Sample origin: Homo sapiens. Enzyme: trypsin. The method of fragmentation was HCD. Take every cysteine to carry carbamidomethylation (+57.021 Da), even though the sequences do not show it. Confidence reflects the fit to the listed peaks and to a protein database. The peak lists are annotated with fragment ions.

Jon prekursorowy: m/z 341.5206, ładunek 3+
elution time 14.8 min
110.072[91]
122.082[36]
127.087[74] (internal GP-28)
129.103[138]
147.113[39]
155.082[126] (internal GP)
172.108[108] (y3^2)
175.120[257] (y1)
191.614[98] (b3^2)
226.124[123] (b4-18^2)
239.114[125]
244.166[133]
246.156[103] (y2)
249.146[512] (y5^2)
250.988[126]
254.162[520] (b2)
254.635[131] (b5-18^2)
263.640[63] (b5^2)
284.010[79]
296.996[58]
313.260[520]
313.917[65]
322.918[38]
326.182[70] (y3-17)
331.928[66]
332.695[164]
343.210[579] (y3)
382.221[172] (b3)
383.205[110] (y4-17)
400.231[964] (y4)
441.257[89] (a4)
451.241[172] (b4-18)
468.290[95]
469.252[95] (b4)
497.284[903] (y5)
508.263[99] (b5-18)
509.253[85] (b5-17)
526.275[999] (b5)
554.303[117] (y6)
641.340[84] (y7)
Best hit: RPQSGPGPAR
Posterior probability: 99%
Modified residues: none
Elemental formula: C42H71N17O13
Calculated mass: 1021.5417 Da
Backbone bonds with an ion: 8 of 9
From protein: Interleukin-17 receptor E (IL17RE, Q8NFR9)
Species: Homo sapiens
Observed mass: 1021.540 Da
Residues whose order the peaks leave open: R1-P2